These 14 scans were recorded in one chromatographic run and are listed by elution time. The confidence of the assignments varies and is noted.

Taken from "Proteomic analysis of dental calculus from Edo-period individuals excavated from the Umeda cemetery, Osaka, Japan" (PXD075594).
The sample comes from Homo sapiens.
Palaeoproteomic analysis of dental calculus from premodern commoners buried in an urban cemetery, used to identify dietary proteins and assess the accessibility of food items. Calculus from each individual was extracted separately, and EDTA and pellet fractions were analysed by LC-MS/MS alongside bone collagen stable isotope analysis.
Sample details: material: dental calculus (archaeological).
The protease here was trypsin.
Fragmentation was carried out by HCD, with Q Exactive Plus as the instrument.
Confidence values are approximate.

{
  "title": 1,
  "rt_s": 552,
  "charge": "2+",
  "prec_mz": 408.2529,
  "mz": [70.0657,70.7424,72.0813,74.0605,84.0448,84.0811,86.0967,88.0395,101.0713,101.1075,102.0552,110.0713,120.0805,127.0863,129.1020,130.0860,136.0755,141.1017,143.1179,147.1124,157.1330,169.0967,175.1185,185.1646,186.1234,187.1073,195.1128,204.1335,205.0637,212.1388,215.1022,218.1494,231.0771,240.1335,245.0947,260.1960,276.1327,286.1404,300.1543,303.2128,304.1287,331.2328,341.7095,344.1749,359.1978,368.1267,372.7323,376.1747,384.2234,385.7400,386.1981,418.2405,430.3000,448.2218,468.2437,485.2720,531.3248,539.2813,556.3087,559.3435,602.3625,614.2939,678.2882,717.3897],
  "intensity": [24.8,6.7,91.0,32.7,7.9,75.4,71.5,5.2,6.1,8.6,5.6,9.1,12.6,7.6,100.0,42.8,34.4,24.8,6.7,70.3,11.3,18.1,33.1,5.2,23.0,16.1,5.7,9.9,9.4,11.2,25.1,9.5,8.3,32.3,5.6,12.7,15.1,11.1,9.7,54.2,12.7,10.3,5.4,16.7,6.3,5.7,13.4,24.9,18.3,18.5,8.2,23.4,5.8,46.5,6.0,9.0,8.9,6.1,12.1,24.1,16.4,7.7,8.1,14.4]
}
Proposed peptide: no reliable match
Neutral mass: 814.491 Da

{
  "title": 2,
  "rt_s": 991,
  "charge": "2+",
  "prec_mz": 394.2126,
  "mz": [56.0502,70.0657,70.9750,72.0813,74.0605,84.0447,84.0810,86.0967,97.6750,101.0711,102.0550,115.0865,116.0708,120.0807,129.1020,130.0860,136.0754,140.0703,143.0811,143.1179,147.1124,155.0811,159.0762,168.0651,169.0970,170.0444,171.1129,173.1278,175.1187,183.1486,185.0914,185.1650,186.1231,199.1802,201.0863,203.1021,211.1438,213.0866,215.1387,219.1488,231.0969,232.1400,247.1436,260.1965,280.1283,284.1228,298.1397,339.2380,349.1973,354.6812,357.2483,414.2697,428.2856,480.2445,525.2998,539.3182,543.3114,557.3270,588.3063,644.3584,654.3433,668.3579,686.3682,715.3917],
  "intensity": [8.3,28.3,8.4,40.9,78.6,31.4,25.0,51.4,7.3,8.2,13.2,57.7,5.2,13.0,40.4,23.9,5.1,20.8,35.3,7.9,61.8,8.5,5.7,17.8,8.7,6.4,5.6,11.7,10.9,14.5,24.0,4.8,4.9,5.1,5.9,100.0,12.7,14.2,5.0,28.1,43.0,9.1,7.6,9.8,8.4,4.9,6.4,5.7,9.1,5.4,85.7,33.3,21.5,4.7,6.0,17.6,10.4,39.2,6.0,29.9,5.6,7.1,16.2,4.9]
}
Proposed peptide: TEEAPLK
How sure: 99%
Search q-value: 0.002 | Source protein: Alpha-1-antitrypsin (SERPINA1, P01009) | Neutral mass: 786.411 Da | Order not shown by the fragments: none
Matched peaks: {"imm. P": 70.0657, "a1": 74.0605, "imm. E-18": 84.0447, "imm. K-17": 84.0810, "imm. L/I": 86.0967, "imm. E": 102.0550, "y1-18": 129.1020, "y1-17": 130.0860, "y1": 147.1124, "int. AP": 169.0970, "int. PL-28": 183.1486, "int. EA": 201.0863, "a2": 203.1021, "int. PL": 211.1438, "b2-18": 213.0866, "b2": 231.0969, "y2": 260.1965, "int. EAP-18": 280.1283, "int. EAP": 298.1397, "y3-18": 339.2380, "y3": 357.2483, "y4": 428.2856, "y5-18": 539.3182, "y5": 557.3270, "y6-18": 668.3579, "y6": 686.3682}

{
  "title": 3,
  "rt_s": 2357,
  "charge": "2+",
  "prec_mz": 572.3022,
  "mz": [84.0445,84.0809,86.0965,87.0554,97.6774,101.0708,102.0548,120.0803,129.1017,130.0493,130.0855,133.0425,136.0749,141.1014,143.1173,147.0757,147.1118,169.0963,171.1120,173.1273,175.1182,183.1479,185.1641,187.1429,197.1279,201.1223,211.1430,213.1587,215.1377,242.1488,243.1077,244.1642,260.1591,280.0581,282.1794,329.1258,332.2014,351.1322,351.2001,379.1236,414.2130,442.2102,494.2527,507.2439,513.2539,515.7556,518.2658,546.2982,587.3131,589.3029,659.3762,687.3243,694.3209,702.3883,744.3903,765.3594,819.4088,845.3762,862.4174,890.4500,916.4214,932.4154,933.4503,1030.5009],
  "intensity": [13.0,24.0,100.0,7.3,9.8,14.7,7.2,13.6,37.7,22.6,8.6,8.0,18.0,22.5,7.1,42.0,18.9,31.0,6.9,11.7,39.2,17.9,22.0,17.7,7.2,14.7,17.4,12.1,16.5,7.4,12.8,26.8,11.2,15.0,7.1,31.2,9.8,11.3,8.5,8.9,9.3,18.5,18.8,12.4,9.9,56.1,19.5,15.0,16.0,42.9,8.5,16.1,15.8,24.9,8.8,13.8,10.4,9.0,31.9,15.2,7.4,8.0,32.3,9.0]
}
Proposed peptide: IPAC[Carbamidomethyl]IAGER[Deamidated]R
How sure: 90%
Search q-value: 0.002 | Neutral mass: 1142.590 Da | Order not shown by the fragments: G7-E8
Matched peaks: {"imm. E-18": 84.0445, "imm. L/I": 86.0965, "imm. E": 102.0548, "imm. C(cam)": 133.0425, "y1": 175.1182, "a2": 183.1479, "b2": 211.1430, "int. IAG": 242.1488, "b3": 282.1794, "int. PAC[Carbamidomethyl]": 329.1258, "y2": 332.2014, "a4": 414.2130, "b4": 442.2102, "y9-17(2+)": 507.2439, "y9(2+)": 515.7556, "y4": 518.2658, "y5": 589.3029, "y6": 702.3883, "y7": 862.4174, "y8-17": 916.4214, "y8": 933.4503, "y9": 1030.5009}

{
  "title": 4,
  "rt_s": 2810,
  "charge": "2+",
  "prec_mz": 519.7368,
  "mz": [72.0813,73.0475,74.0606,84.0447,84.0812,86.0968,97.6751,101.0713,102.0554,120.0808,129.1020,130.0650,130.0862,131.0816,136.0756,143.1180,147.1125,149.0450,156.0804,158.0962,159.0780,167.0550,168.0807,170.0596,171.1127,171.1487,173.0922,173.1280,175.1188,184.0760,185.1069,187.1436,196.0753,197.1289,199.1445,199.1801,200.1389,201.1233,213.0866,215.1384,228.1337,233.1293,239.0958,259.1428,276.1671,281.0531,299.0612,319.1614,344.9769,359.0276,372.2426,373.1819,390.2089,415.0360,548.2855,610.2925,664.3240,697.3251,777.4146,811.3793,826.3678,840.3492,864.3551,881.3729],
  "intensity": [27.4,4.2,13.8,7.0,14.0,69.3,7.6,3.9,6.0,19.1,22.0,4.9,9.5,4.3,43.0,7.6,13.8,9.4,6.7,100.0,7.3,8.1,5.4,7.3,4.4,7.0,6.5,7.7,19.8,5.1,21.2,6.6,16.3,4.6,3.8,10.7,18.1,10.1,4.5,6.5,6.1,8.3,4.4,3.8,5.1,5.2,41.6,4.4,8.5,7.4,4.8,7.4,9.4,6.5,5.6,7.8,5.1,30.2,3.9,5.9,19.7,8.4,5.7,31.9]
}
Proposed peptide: [Delta:H(2)C(2)]-WESGYNTR
How sure: 90%
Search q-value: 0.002 | Source protein: Lysozyme C (LYZ, P61626) | Neutral mass: 1037.459 Da | Order not shown by the fragments: G4-Y5
Matched peaks: {"imm. T": 74.0606, "imm. E-18": 84.0447, "imm. E": 102.0554, "imm. Y": 136.0756, "y1": 175.1188, "a1": 185.1069, "y2-17": 259.1428, "y2": 276.1671, "y3-17": 373.1819, "y3": 390.2089, "y5": 610.2925, "y6": 697.3251, "y7": 826.3678, "b7": 864.3551}

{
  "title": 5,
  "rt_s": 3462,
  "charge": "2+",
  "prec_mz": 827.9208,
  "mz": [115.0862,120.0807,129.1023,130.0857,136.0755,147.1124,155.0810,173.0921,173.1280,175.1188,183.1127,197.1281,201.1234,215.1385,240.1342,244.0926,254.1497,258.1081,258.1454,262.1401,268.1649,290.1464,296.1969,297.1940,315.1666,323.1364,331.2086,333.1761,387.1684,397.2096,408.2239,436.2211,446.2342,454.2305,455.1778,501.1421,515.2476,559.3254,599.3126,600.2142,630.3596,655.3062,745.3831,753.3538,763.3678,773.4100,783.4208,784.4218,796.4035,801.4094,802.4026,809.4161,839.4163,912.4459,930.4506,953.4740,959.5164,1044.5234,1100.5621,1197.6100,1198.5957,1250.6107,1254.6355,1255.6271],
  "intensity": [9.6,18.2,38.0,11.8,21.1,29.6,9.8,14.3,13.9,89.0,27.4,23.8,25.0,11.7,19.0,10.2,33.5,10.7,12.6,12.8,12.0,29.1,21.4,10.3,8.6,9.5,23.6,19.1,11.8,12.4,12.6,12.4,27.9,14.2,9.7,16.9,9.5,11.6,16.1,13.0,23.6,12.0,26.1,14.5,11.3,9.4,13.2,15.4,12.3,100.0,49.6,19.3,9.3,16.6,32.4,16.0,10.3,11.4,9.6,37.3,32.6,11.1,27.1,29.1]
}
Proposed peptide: VTAQ[Deamidated]GPGLEPSGNIAN[Deamidated]K
How sure: 60%
Runners-up: VTAQGPGLEPSGNIAN[Deamidated]K as its M+1 isotope (confidence 35%)
Source protein: Filamin-A (FLNA, P21333) | Neutral mass: 1653.827 Da
Matched peaks for the leading candidate: {"y1-18": 129.1023, "y1-17": 130.0857, "y1": 147.1124, "a2": 173.1280, "b2-18": 183.1127, "b2": 201.1234, "b3-18": 254.1497, "int. AQ[Deamidated]G": 258.1081, "y2": 262.1401, "int. PGL": 268.1649, "y3-18": 315.1666, "y3": 333.1761, "int. PGLE": 397.2096, "y12(2+)": 599.3126, "y8": 801.4094, "y9-18": 912.4459, "y9": 930.4506, "y11": 1100.5621, "y12": 1197.6100, "y13": 1254.6355}

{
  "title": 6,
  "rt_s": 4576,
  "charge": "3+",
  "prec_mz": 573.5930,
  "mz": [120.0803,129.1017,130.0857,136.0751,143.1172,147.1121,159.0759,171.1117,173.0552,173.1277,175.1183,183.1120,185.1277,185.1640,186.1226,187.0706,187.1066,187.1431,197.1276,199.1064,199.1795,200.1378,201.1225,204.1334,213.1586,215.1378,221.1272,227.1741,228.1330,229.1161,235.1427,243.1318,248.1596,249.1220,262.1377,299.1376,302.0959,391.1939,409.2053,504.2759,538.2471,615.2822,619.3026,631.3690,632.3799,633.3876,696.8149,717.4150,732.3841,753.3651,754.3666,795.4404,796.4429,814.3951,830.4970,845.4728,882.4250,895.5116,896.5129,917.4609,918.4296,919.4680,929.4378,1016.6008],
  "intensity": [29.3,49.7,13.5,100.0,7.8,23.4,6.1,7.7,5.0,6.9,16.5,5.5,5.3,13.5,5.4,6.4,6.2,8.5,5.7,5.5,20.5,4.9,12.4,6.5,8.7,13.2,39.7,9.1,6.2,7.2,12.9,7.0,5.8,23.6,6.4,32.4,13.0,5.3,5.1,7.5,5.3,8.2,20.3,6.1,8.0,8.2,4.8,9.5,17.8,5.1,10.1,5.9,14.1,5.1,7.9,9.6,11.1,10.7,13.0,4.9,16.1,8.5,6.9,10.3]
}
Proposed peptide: YYYDGKDYIEFN[Deamidated]K
How sure: 95%
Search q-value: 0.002 | Source protein: Zinc-alpha-2-glycoprotein (AZGP1, P25311) | Neutral mass: 1717.757 Da | Order not shown by the fragments: D4-D7, Y8-I9
Matched peaks: {"imm. F": 120.0803, "y1-18": 129.1017, "y1-17": 130.0857, "imm. Y": 136.0751, "y1": 147.1121, "y2": 262.1377, "a2": 299.1376, "y3-18": 391.1939, "y3": 409.2053, "y4": 538.2471, "y10(2+)": 615.2822, "y11(2+)": 696.8149, "y6": 814.3951}

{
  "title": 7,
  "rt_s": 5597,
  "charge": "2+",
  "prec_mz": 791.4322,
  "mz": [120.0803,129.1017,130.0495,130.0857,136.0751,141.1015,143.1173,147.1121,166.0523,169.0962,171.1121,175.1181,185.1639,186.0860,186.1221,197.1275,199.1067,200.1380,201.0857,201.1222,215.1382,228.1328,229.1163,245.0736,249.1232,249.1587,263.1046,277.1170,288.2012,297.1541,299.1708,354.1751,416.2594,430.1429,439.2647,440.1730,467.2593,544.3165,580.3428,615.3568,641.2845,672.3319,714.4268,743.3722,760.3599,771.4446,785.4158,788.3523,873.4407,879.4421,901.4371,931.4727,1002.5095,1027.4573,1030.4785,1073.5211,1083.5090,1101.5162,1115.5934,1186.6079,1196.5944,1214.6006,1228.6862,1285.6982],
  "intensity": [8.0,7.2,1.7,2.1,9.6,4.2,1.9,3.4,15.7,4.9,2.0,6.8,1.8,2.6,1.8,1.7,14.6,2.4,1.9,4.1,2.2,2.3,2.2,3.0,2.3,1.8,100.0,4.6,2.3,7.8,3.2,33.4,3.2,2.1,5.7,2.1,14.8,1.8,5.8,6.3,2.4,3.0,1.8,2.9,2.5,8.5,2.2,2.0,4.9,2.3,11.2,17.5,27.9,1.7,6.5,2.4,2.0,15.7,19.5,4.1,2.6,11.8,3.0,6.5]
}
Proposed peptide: [Delta:H(2)C(2)]-AAQGLLAC[Carbamidomethyl]GVAQGALR
How sure: 90%
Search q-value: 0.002 | Source protein: Peptidoglycan recognition protein 1 (PGLYRP1, O75594) | Neutral mass: 1580.850 Da | Order not shown by the fragments: A1-A2, G13-A14
Matched peaks: {"a2": 141.1015, "b2": 169.0962, "y1": 175.1181, "int. GVA": 228.1328, "y2": 288.2012, "b3": 297.1541, "int. QGL": 299.1708, "b4": 354.1751, "y4": 416.2594, "a5": 439.2647, "b5": 467.2593, "y5": 544.3165, "b6": 580.3428, "y6": 615.3568, "y7": 714.4268, "y8": 771.4446, "y9": 931.4727, "y10": 1002.5095, "y11": 1115.5934, "y12": 1228.6862, "y13": 1285.6982}

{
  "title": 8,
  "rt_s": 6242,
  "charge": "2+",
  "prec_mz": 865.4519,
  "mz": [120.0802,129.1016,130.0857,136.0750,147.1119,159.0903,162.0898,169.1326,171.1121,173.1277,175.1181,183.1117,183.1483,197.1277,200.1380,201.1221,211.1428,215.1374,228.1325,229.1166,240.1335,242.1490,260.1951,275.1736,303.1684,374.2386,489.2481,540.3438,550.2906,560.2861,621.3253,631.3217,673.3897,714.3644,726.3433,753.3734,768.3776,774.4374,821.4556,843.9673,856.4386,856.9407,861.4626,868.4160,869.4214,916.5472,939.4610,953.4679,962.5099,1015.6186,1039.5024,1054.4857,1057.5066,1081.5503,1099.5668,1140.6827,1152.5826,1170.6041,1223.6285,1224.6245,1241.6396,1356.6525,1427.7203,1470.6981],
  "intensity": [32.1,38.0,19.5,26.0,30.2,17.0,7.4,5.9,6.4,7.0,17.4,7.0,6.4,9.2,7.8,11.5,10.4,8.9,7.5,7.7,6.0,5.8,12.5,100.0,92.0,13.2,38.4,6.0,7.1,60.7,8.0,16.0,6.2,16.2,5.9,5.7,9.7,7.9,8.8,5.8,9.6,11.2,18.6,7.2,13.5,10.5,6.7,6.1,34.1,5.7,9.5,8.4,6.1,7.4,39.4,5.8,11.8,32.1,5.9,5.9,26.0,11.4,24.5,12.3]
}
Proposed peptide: [Delta:H(2)C(2)]-YLWAAHTSTLADNIK
How sure: 90%
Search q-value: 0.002 | Source protein: Protein LEG1 homolog (LEG1, Q6P5S2) | Neutral mass: 1728.889 Da | Order not shown by the fragments: Y1-L2
Matched peaks: {"y1-18": 129.1016, "y1-17": 130.0857, "imm. Y": 136.0750, "y1": 147.1119, "imm. W": 159.0903, "a1": 162.0898, "int. TL-18": 197.1277, "int. NI-28": 200.1380, "int. TL": 215.1374, "int. NI": 228.1325, "y2": 260.1951, "a2": 275.1736, "b2": 303.1684, "y3": 374.2386, "b3": 489.2481, "y10(2+)": 550.2906, "b4": 560.2861, "b11(2+)": 621.3253, "b5": 631.3217, "y6": 673.3897, "y13(2+)": 714.3644, "b6": 768.3776, "y7": 774.4374, "parent-18(2+)": 856.4386, "parent-17(2+)": 856.9407, "y8": 861.4626, "b7": 869.4214, "y9": 962.5099, "b9-18": 1039.5024, "b9": 1057.5066, "y10-18": 1081.5503, "y10": 1099.5668, "b10-18": 1152.5826, "b10": 1170.6041, "b11-18": 1223.6285, "y12-17": 1224.6245, "b11": 1241.6396, "b12": 1356.6525, "y13": 1427.7203, "b13": 1470.6981}

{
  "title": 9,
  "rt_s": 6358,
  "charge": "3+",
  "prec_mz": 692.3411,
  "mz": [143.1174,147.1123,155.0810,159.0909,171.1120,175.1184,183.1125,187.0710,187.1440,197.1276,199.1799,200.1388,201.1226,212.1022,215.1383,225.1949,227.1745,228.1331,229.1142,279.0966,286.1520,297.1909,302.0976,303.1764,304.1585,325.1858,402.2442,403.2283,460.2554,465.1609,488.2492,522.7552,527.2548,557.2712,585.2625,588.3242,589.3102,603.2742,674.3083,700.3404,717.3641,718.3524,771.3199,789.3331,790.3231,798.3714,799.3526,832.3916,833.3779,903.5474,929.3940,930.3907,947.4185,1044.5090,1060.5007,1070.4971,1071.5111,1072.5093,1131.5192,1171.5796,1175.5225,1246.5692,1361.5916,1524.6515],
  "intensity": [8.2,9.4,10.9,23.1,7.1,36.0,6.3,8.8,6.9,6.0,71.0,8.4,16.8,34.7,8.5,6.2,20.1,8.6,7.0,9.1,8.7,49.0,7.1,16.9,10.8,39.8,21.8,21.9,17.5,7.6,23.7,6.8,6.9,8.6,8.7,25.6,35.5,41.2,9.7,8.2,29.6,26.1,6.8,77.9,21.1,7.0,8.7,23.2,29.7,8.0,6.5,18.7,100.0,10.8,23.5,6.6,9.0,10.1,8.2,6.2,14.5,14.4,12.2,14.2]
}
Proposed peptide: IIPGGIYN[Deamidated]ADLN[Deamidated]DEWVQR
How sure: 80%
Runners-up: IIPGGIYN[Deamidated]ADLNDEWVQ[Deamidated]R (confidence 20%)
Source protein: Cystatin-SN (CST1, P01037) | Neutral mass: 2074.001 Da
Matched peaks for the leading candidate: {"int. GI-28": 143.1174, "int. PG": 155.0810, "imm. W": 159.0909, "int. GI": 171.1120, "y1": 175.1184, "int. N[Deamidated]A": 187.0710, "a2": 199.1799, "int. VQ-28": 200.1388, "int. PGG": 212.1022, "b2": 227.1745, "int. VQ": 228.1331, "int. YN[Deamidated]": 279.0966, "y2-17": 286.1520, "int. N[Deamidated]AD": 302.0976, "y2": 303.1764, "int. IPGG": 325.1858, "y3": 402.2442, "int. YN[Deamidated]AD": 465.1609, "int. PGGIY": 488.2492, "y4": 588.3242, "int. PGGIYN[Deamidated]": 603.2742, "y5-17": 700.3404, "y5": 717.3641, "y6": 832.3916, "y7-17": 930.3907, "y7": 947.4185, "y8": 1060.5007, "y9": 1175.5225, "y10": 1246.5692, "y11": 1361.5916, "y12": 1524.6515}

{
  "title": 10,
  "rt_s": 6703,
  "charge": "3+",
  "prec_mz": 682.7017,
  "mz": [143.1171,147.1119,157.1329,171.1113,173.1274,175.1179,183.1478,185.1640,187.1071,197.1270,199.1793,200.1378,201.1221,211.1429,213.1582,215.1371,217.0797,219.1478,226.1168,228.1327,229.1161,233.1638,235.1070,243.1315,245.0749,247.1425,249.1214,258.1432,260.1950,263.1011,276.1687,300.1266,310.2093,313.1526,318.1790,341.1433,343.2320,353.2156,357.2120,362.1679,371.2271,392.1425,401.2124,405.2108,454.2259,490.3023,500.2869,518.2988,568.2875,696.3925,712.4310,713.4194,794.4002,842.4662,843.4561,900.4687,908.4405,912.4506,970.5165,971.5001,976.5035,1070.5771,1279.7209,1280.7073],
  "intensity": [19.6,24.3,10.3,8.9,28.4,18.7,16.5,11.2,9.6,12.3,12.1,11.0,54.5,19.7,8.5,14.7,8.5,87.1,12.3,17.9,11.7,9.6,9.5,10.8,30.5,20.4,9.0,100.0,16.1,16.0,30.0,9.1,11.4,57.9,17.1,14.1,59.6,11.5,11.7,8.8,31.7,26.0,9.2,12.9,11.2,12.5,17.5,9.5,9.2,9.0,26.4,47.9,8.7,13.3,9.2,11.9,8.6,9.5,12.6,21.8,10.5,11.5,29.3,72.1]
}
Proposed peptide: VFDEFKPLVEEPQN[Deamidated]LIK
How sure: 65%
Runners-up: VFDEFKPLVEEPQ[Deamidated]NLIK (confidence 30%)
Source protein: Albumin (ALB, P02768) | Neutral mass: 2045.083 Da
Matched peaks for the leading candidate: {"y1": 147.1119, "a2": 219.1478, "b2": 247.1425, "y2": 260.1950, "int. PLV": 310.2093, "int. PQN[Deamidated]": 341.1433, "y6(2+)": 357.2120, "b3": 362.1679, "int. FDE": 392.1425, "int. EFK": 405.2108, "int. PQN[Deamidated]L": 454.2259, "y6-17": 696.3925, "y6": 713.4194, "y7": 842.4662, "y15(2+)": 900.4687, "y8": 971.5001, "b8": 976.5035, "y9": 1070.5771, "y11": 1280.7073}

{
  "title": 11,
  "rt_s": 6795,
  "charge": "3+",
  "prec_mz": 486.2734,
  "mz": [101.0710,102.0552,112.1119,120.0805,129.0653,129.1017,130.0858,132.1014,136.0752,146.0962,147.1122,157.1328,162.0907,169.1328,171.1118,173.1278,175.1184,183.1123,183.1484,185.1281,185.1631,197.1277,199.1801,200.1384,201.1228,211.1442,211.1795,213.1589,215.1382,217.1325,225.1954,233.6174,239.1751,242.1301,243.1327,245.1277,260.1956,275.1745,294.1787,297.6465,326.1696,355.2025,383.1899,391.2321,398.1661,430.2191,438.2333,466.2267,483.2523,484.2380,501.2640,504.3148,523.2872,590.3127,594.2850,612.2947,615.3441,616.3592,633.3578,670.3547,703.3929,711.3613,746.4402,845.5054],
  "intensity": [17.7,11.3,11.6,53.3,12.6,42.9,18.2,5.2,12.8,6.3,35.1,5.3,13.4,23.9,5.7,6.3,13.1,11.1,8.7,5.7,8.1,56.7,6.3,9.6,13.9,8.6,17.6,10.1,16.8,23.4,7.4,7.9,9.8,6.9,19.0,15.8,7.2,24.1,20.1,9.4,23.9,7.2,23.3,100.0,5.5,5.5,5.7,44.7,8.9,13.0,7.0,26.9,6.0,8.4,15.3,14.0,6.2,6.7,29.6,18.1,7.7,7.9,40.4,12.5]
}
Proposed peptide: [Delta:H(2)C(2)]-VAEGTQVLELPFK
How sure: 90%
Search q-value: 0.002 | Source protein: Antithrombin-III (SERPINC1, P01008) | Neutral mass: 1455.798 Da | Order not shown by the fragments: V1-A2
Matched peaks: {"imm. Q": 101.0710, "imm. E": 102.0552, "imm. F": 120.0805, "y1-18": 129.1017, "y1-17": 130.0858, "y1": 147.1122, "a2": 169.1328, "int. LP-28": 183.1484, "int. VL-28": 185.1631, "b2": 197.1277, "int. LP": 211.1442, "int. VL": 213.1589, "int. LE-28": 215.1382, "int. PF-28": 217.1325, "int. LE": 243.1327, "int. PF": 245.1277, "y2": 294.1787, "b3": 326.1696, "b4": 383.1899, "y3": 391.2321, "b5-18": 466.2267, "b5": 484.2380, "y4": 504.3148, "b6-18": 594.2850, "b6": 612.2947, "y5-18": 615.3441, "y5": 633.3578, "b7": 711.3613, "y6": 746.4402, "y7": 845.5054}

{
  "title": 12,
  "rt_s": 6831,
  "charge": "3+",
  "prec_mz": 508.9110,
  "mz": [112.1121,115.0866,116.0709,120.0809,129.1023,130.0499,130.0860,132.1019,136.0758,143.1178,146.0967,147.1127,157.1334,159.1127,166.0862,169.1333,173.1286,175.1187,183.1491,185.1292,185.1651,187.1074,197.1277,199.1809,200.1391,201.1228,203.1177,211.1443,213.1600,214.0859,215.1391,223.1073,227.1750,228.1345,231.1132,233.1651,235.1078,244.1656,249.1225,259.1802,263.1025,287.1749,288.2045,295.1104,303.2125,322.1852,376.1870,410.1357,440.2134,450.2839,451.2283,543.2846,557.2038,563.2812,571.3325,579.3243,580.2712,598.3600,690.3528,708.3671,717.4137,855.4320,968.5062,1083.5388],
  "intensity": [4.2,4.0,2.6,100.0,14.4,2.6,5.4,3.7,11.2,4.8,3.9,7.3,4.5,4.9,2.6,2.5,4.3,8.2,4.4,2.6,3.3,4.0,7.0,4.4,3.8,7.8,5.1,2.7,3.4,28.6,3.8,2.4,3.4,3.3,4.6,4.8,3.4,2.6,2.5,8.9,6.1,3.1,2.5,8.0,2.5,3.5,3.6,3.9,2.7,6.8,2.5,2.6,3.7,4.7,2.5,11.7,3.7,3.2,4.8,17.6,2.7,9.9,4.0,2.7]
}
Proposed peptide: FM[Oxidation]FDLFQ[Deamidated]Q[Deamidated]FRK
How sure: 99%
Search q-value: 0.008 | Neutral mass: 1523.711 Da | Order not shown by the fragments: F1-M2
Matched peaks: {"imm. F": 120.0809, "y1-18": 129.1023, "y1-17": 130.0860, "y1": 147.1127, "b2-64": 231.1132, "int. FD-28": 235.1078, "int. FD": 263.1025, "b2": 295.1104, "y2": 303.2125, "int. FDL": 376.1870, "int. M[Oxidation]FD": 410.1357, "y3": 450.2839, "b4": 557.2038, "y4": 579.3243, "y5": 708.3671, "y6": 855.4320, "y7": 968.5062, "y8": 1083.5388}

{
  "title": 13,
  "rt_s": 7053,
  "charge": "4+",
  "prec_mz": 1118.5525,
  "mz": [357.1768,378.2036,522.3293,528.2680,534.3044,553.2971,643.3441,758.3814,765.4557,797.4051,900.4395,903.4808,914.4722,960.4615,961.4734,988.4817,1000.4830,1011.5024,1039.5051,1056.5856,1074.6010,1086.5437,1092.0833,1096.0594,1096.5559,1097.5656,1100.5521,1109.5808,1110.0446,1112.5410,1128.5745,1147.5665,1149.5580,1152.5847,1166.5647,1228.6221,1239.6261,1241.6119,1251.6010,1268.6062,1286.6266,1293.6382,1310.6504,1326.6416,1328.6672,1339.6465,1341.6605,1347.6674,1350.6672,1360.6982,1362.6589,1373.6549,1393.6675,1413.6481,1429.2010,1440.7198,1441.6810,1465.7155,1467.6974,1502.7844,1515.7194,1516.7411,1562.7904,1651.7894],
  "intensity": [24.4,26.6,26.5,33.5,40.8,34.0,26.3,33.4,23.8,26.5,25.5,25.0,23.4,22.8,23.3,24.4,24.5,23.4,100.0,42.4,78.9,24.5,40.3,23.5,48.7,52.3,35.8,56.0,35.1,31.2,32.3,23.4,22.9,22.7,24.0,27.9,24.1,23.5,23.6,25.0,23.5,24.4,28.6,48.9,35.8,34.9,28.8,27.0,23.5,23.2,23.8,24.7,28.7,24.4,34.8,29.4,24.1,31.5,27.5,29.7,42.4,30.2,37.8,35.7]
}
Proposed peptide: EFSNMVTAKESQYVMKIANSLFVQNGFHVNEEFLQMMK as its M+2 isotope
How sure: 40%
Neutral mass: 4470.181 Da (M+2 peak)
Matched peaks: {"y6": 797.4051, "b19(2+)": 1086.5437, "y19(2+)": 1149.5580, "b22-17(2+)": 1251.6010, "y10": 1268.6062, "b37(3+)": 1441.6810}

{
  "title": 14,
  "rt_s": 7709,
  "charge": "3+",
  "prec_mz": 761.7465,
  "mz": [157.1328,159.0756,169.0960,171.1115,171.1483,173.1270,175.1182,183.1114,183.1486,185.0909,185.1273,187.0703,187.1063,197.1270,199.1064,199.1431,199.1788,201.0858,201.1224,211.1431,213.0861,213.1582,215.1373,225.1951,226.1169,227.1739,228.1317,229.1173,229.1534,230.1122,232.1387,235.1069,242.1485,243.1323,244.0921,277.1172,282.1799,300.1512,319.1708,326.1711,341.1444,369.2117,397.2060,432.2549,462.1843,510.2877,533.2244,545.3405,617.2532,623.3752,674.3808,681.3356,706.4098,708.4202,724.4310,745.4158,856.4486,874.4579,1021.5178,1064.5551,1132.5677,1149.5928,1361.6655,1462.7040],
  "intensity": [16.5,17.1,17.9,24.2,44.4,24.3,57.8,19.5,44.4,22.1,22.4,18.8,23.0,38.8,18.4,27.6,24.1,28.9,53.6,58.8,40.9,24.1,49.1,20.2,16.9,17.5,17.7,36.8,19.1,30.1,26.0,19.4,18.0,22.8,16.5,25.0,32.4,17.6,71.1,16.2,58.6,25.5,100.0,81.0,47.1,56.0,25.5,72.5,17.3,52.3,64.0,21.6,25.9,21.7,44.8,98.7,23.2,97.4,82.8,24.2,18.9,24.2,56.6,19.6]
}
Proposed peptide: VVPLADIITPN[Deamidated]QFEAELLSGR
How sure: 90%
Runners-up: VVPLADIITPNQ[Deamidated]FEAELLSGR (confidence 5%)
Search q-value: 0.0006 | Source protein: Pyridoxal kinase (PDXK, O00764) | Neutral mass: 2282.218 Da | Order not shown by the fragments: P3-I7, P10-N11
Matched peaks for the leading candidate: {"a2": 171.1483, "y1": 175.1182, "b2": 199.1431, "y2": 232.1387, "int. PLA": 282.1799, "int. LAD": 300.1512, "y3": 319.1708, "int. PN[Deamidated]Q": 341.1444, "int. PLAD": 397.2060, "y4": 432.2549, "int. PLADI": 510.2877, "y5": 545.3405, "int. PN[Deamidated]QFE": 617.2532, "int. PLADII": 623.3752, "y6": 674.3808, "y12(2+)": 681.3356, "b7": 708.4202, "y7": 745.4158, "y8-18": 856.4486, "y8": 874.4579, "y9": 1021.5178, "y10-17": 1132.5677, "y10": 1149.5928, "y12": 1361.6655, "y13": 1462.7040}